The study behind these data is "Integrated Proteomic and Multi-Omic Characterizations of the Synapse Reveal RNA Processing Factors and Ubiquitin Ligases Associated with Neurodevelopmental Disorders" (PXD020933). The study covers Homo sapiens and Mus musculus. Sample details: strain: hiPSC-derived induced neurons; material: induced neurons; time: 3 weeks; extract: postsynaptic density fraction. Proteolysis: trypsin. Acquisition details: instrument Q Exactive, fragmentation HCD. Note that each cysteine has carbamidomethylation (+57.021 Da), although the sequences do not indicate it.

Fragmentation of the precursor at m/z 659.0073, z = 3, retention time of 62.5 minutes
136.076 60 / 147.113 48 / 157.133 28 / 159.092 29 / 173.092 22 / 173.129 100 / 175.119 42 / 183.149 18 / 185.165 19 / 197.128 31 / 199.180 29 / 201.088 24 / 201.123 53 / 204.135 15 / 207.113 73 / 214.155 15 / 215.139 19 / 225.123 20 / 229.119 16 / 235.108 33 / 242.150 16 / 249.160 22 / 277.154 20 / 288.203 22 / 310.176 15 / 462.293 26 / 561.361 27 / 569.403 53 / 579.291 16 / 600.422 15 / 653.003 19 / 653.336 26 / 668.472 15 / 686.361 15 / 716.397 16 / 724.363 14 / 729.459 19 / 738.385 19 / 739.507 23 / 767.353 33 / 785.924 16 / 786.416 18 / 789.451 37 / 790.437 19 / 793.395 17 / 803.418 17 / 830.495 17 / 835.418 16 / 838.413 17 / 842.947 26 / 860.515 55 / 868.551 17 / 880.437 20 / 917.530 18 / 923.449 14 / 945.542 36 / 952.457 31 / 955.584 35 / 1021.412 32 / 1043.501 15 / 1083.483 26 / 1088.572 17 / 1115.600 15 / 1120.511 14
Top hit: QLEESQDSLSEELAKLR
ID confidence: 0.90
Alternatives: n/a
Elemental formula: C82H139N23O33
Error: +4.8 ppm
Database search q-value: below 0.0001
Neutral mass: 1974.000 Da
Residues whose order the peaks leave open: Q1-L2, S5-L9, S10-E11, L13-K15
Fragment annotation: y1 175.119, y2 288.203, y5 600.422, y6 729.459, y8 945.542, y13++ 738.385, b2 242.150, y12-NH3++ 686.361, b2-NH3 225.123, a2 214.155, parent-H2O+++ 653.003, parent-NH3+++ 653.336